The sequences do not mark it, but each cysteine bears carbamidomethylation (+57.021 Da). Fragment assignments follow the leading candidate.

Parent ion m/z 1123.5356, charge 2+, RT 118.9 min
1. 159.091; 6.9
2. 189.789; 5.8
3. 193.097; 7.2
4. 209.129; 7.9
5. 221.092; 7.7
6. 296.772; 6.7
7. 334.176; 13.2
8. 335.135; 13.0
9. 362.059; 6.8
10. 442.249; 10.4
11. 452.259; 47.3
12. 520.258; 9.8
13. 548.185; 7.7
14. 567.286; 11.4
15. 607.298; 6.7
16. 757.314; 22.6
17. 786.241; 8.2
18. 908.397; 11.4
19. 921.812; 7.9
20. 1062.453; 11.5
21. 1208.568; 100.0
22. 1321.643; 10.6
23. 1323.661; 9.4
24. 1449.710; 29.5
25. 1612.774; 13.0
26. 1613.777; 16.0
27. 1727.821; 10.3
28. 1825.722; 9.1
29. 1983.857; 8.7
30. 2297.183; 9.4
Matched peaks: y4 452.259, y5 +D 567.286, y10 1208.568, y11 +I 1321.643, y13 +GA 1449.710, y14 +Y 1612.774, b2 +GY 221.092, b3 +I 334.176, b4 +W 520.258, b8-NH3 908.397, a2 193.097, int. NYG 335.135, int. PQTWED 757.314, imm W 159.091, y14 iso1 1613.777
Assignment: GYIWNYGAIPQTWEDPAHK
Assignment confidence: 0.99
Theoretical neutral mass: 2245.0593 Da
Mass error: -1.2 ppm
Bonds covered: 9 of 18
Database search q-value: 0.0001
Protein match: inorganic diphosphatase (PPA1, A0A671XX14)
Protein positions: 90-108

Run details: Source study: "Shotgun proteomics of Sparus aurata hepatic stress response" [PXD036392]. Species sampled: Sparus aurata. The digesting enzyme was trypsin. For these measurements the instrument was Q Exactive.